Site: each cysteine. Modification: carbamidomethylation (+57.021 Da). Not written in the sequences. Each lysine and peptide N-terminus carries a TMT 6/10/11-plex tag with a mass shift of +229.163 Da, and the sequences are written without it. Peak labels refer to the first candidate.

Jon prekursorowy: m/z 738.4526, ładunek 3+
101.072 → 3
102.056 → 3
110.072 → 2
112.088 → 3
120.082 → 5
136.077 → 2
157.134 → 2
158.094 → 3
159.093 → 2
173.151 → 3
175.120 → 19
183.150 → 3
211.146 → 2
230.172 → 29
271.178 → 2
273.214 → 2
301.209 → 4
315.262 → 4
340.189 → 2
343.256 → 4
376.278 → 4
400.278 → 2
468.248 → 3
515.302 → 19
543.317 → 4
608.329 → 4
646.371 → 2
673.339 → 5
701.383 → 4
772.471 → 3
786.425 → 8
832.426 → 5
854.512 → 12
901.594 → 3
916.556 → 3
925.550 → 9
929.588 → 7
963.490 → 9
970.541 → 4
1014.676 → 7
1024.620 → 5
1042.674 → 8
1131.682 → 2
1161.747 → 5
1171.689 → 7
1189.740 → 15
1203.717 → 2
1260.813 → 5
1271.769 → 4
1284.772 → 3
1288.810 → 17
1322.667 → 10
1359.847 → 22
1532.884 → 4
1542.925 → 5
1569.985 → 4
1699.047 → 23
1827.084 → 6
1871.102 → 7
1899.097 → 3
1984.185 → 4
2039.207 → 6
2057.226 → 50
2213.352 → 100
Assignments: 175.12: y(1) +R, 854.51: y(7), 925.55: y(8) +A, 1024.62: y(9) +V, 1171.69: y(10) +F, 1284.77: y(11) +I, 1871.10: y(15), 343.26: b(1) +I, 400.28: b(2) +G, 515.30: b(3) +D, 929.59: b(5) +GK, 1042.67: b(6) +I, 1189.74: b(7) +F, 1288.81: b(8) +V, 1359.85: b(9) +A, 1569.99: b(11) +PI, 1827.08: b(13) +EQ, 158.09: y(1)-NH3, 271.18: y(2)-NH3, 315.26: a(1), 901.59: a(5), 1014.68: a(6), 1161.75: a(7), 1260.81: a(8), 2213.35: precursor, 183.15: int PI-CO, 211.15: int PI, 340.19: int PIE, 468.25: int PIEQ, 101.07: Imm-Q, 102.06: Imm-E, 112.09: Imm-R-NH3, 120.08: Imm-F, 230.17: whole tag
What it could be:
1) IGDGKIFVAPIEQVIR | 99%
Modifications: only the fixed ones
Formula: C97[13C]8H175N23[15N]2O26
Precursor mass error: +0.5 ppm
Matched intensity: 65%
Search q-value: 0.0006
From protein: Nitrogen regulatory protein PII (glnK, Q0KEV0)
Residues: 86-101
Order not shown by the fragments: G4-K5, P10-I11, E12-Q13, V14-I15

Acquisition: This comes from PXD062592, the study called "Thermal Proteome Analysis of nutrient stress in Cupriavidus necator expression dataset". Sample source (organism): Cupriavidus necator H16. Sample conditions: strain: H16; material: cells. Proteins were cut into peptides with trypsin. Acquisition instrument: Q Exactive. Processing: isotope clusters collapsed and converted to charge 1; other peaks left as measured.